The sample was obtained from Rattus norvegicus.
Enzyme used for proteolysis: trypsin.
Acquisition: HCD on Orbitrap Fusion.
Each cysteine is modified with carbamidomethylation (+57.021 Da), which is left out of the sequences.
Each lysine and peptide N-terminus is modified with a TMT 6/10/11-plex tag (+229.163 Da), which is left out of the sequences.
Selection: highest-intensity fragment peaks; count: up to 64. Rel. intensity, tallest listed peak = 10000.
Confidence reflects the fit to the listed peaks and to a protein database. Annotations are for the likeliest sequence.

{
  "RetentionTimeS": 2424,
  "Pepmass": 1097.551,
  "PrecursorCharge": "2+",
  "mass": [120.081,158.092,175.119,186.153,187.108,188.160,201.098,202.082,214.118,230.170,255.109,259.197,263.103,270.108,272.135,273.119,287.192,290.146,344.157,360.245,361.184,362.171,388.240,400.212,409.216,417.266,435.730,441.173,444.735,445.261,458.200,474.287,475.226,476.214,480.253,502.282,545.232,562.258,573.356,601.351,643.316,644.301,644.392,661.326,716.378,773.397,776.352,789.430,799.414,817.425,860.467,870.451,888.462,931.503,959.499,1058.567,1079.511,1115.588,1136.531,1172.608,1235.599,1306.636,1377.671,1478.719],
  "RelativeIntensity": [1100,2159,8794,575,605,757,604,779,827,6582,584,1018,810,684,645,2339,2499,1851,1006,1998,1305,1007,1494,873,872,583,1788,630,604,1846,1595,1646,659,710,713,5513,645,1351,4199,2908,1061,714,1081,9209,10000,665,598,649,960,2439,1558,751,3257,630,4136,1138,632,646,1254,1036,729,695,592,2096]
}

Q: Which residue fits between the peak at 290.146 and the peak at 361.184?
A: The two peaks differ by 71.038; this matches alanine (A), residue mass 71.037.

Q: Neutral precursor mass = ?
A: 2193.087 Da, i.e. (m/z − 1.00728) × 2.

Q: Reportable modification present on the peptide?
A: No, none.

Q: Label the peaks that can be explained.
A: b6+ at 716.378; y6+ at 661.326; y1+ at 175.119; tag ion at 230.170; b4+ at 502.282; a5+ at 573.356; b9+ at 959.499; b8+ at 888.462; b5+ at 601.351; b1+ at 287.192; b7+ at 817.425; y2-NH3+ at 273.119; y1-NH3+ at 158.092; y15+ at 1478.719; a2+ at 360.245; y2+ at 290.146; b3+ at 445.261; a4+ at 474.287; y4-NH3+ at 458.200; a8+ at 860.467; b2+ at 388.240; y5+ at 562.258; y3+ at 361.184; y11+ at 1136.531; b10+ at 1058.567; F immonium at 120.081; y6-H2O+ at 643.316; b12+ at 1172.608; a1+ at 259.197; int(VFD) at 362.171; y3-NH3+ at 344.157; b7-H2O+ at 799.414; int(GGV) at 214.118; int(FD) at 263.103; int(SN) at 202.082; b8-H2O+ at 870.451; y12+ at 1235.599; y6-NH3+ at 644.301; y13+ at 1306.636; y4+ at 475.226; a7+ at 789.430; b11+ at 1115.588; y2-H2O+ at 272.135; y5-NH3+ at 545.232; y10+ at 1079.511; a9+ at 931.503; int(VS) at 187.108; y7+ at 776.352; y14+ at 1377.671; a3+ at 417.266

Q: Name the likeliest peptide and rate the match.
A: GTGGVDTAAVGGVFDVSNADR (prob. 0.99)

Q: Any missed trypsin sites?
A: It has none.

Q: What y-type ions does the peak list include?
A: y1, y2, y3, y4, y5, y6, y7, y10, y11, y12, y13, y14 and y15.